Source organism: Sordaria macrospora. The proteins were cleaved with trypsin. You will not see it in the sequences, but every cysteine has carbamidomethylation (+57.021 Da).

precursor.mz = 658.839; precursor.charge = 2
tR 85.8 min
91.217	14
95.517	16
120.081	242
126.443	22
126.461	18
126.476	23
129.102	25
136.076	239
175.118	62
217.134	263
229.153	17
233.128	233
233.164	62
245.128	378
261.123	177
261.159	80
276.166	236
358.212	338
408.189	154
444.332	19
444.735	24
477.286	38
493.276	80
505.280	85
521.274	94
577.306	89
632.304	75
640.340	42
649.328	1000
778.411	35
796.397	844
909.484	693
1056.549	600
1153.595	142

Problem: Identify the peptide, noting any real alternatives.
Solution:
  YPFLFPFETR [almost certain]

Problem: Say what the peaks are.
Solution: 120.081 = imm(F), 136.076 = imm(Y), 175.118 = y1, 217.134 = PF-CO internal, 233.128 = a2, 233.164 = FL-CO internal, 245.128 = PF internal, 261.123 = b2, 261.159 = FL internal, 276.166 = y2, 358.212 = PFL internal, 408.189 = b3, 493.276 = a4, 505.280 = PFLF internal, 521.274 = b4, 577.306 = y9(2+), 632.304 = y5-NH3, 649.328 = y5, 796.397 = y6, 909.484 = y7, 1056.549 = y8, 1153.595 = y9

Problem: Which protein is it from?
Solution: HECT-type E3 ubiquitin transferase (SMACR_00686, A0A8S8ZV61), residues 1516 to 1525.

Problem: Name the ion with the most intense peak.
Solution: m/z 649.328 corresponds to y5, i.e. the last 5 residues (PFETR), charge 1+.

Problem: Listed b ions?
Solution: b2, b3 and b4.

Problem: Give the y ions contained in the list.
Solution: y1, y2, y5, y6, y7, y8 and y9.